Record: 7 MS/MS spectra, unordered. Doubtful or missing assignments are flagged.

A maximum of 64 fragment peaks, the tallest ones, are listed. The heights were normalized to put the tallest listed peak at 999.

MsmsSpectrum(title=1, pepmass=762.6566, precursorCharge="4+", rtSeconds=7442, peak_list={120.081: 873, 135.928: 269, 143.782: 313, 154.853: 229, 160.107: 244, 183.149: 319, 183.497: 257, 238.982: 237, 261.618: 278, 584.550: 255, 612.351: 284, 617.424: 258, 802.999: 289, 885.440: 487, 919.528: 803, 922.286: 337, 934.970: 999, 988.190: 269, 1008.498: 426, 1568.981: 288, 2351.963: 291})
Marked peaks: nothing assigned
Suggested sequence: unassigned

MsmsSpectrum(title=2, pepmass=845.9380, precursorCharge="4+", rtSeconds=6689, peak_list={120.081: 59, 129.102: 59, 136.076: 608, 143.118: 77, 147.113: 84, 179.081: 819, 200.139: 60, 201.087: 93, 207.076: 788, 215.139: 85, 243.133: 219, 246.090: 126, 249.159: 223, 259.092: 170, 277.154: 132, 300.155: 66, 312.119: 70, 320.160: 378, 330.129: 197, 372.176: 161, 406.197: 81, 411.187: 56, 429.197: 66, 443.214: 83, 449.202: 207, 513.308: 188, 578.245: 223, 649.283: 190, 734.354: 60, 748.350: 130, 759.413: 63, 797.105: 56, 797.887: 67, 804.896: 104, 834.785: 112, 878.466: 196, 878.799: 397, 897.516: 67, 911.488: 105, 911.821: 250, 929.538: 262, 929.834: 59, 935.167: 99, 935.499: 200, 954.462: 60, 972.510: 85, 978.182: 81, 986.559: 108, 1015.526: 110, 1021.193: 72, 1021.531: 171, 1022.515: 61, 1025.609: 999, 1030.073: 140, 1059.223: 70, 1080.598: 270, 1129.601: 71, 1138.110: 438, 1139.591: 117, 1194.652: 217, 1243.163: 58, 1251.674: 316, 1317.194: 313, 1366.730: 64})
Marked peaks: y1 147.113; y9 1025.609; y9++ 513.308; y16++ 929.538; y17++ 986.559; y18++ 1030.073; y19++ 1080.598; y20++ 1138.110; y21++ 1194.652; y22++ 1251.674; y22+++ 834.785; y23++ 1317.194; y23+++ 878.466; y24++ 1366.730; y24+++ 911.488; y25+++ 935.167; y26+++ 978.182; y27+++ 1021.193; b1 207.076; b2 320.160; b3 449.202; b4 578.245; b5 649.283; b6 748.350; y1-H2O 129.102; y20-NH3++ 1129.601; y22-NH3++ 1243.163; a1 179.081; internal EA 201.087; internal LE-CO 215.139; internal LE 243.133; internal MN 246.090; internal EE 259.092; internal EAV 300.155; internal EEA-H2O 312.119; internal EEA 330.129; internal LEE 372.176; internal EEAV 429.197; internal LEEA 443.214; imm(Y) 136.076; y23+++ M+1 878.799; y24+++ M+1 911.821; y25+++ M+1 935.499; y27+++ M+1 1021.531
Suggested sequence: (+43.01)-YLEEAVMNLDTSNPVTREHLPGVVRELQK [90%]
Share of listed intensity explained: 86%

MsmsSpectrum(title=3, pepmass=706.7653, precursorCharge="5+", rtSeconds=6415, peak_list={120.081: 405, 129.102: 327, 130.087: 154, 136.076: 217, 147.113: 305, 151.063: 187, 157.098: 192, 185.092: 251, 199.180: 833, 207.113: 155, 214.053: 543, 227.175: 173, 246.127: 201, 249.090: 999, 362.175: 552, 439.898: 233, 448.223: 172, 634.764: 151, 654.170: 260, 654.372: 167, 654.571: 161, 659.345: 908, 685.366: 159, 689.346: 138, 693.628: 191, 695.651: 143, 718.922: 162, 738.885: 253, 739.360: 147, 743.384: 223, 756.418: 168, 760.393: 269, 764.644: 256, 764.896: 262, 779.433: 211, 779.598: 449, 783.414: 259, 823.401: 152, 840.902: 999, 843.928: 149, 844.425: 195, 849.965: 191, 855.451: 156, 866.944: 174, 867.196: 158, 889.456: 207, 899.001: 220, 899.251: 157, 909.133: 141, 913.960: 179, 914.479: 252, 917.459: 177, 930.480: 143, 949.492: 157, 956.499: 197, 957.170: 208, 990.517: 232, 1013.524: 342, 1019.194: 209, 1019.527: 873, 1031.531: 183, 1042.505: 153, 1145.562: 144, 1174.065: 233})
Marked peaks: y1 147.113; y7 783.414; y8 930.480; y9 1031.531; y12++ 685.366; y26+++ 956.499; y28+++ 1019.194; b2 249.090; b3 362.175; y1-H2O 129.102; y1-NH3 130.087; y9-H2O 1013.524; b2-CH4SO 185.092; imm(F) 120.081; imm(Y) 136.076
Suggested sequence: TM(+15.99)LISTN(+0.98)GSIIRLVDAYHGTPLQTFTGHLNNK [85%]
Share of listed intensity explained: 27%

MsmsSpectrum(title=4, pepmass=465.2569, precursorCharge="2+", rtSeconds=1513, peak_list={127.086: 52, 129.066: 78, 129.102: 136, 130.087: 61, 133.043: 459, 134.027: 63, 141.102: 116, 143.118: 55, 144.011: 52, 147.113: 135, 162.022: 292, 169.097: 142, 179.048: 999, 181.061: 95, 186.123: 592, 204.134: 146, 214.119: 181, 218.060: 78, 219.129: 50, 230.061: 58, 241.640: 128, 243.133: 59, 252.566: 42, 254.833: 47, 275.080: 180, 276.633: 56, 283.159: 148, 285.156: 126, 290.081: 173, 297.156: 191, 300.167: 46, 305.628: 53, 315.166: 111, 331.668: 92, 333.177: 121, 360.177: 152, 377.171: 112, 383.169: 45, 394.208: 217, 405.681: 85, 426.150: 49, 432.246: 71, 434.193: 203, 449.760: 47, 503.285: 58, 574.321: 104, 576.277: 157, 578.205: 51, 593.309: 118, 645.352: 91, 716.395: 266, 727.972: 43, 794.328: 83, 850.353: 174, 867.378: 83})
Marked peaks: y1 147.113; y2 333.177; y3 432.246; y4 503.285; y5 574.321; y6 645.352; y7 716.395; b2 214.119; b3 285.156; y1-H2O 129.102; y1-NH3 130.087; y2-H2O 315.166; a2 186.123
Suggested sequence: NVAAAAVE(+57.02)K [75%]

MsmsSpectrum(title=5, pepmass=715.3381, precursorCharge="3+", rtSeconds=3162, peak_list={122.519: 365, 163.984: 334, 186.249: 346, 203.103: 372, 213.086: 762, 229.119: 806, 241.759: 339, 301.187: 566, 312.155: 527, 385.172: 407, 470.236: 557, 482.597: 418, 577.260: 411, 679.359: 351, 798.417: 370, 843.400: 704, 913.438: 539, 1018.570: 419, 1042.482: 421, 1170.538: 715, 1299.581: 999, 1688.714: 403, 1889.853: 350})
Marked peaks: y3 470.236; y6 798.417; y7 913.438; y8 1042.482; y9 1170.538; y10 1299.581; y14++ 843.400; y9-NH3++ 577.260; b2-H2O 213.086; b3-H2O 312.155; a2 203.103; internal VE 229.119
Suggested sequence: ETVETATIEQEDSQLH(+57.02)EK [30%]; or ETVETATIEQEDSQLHE(+57.02)K [10%]
These differ only in where the modification sits.

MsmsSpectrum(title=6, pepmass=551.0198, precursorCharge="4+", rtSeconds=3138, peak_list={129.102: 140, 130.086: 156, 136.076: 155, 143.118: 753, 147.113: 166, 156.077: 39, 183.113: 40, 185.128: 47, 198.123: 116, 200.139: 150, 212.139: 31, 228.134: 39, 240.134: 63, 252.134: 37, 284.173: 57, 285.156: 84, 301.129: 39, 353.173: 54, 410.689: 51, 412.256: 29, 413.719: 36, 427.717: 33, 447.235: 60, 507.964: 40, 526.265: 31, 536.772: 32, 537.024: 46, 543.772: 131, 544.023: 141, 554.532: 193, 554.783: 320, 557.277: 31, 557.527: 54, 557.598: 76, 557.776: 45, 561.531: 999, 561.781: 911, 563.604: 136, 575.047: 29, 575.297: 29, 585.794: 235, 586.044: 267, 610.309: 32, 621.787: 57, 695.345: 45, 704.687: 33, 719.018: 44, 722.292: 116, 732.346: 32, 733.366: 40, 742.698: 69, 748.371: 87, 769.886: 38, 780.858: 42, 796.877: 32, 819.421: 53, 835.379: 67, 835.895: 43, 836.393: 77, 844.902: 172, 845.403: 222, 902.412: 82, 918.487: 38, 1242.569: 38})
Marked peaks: y1 147.113; y2 284.173; y3 447.235; y5 722.292; y6 835.379; y11++ 732.346; y13++ 844.902; y13+++ 563.604; y14++ 902.412; b2 285.156; y1-H2O 129.102; y1-NH3 130.086; y13-H2O++ 835.895; y13-NH3++ 836.393; a1 143.118; imm(Y) 136.076; y13++ M+1 845.403
Suggested sequence: (+57.02)-LNIDPQARHTYIC(+57.02)DYHK [75%]

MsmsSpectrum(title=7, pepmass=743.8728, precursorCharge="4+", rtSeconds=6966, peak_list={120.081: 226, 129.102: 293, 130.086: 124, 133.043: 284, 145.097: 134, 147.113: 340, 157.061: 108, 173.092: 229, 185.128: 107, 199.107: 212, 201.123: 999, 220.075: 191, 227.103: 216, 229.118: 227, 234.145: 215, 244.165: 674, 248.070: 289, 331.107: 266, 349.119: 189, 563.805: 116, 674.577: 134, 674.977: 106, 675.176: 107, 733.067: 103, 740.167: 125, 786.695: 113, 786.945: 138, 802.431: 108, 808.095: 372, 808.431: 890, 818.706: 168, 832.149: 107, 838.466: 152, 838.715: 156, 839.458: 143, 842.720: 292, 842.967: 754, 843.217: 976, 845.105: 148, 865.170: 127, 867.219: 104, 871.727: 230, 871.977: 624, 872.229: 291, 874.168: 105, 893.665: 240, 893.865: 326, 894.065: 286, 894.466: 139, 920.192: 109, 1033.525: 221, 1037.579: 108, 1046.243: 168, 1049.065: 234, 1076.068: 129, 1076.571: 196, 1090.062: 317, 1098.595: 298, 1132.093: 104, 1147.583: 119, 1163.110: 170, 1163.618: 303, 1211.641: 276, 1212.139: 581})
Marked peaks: y1 147.113; y2 244.165; y16++ 1049.065; y17++ 1098.595; y18++ 1163.110; y19++ 1211.641; y19+++ 808.095; b2 248.070; b3 349.119; y1-H2O 129.102; y1-NH3 130.086; b3-H2O 331.107; a1 133.043; a2 220.075; imm(F) 120.081; y19+++ M+1 808.431; y18++ M+1 1163.618; y19++ M+1 1212.139
Suggested sequence: C(+57.02)STAEPEVTFNPRIDYLRWFMLPK as its M+2 isotope [90%]
Share of listed intensity explained: 37%

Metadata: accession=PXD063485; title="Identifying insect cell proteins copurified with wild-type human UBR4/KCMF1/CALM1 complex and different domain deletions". Organism of origin: Trichoplusia ni. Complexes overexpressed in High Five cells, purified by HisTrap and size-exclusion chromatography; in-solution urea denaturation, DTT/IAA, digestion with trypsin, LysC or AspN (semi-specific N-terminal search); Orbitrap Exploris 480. Sample conditions: strain: High Five cells; material: purified recombinant human UBR4/KCMF1/CALM1 complex with copurified insect proteins; extract: HisTrap affinity and size-exclusion purification. Protease: trypsin. Spectra were recorded on Orbitrap Exploris 480 using HCD fragmentation.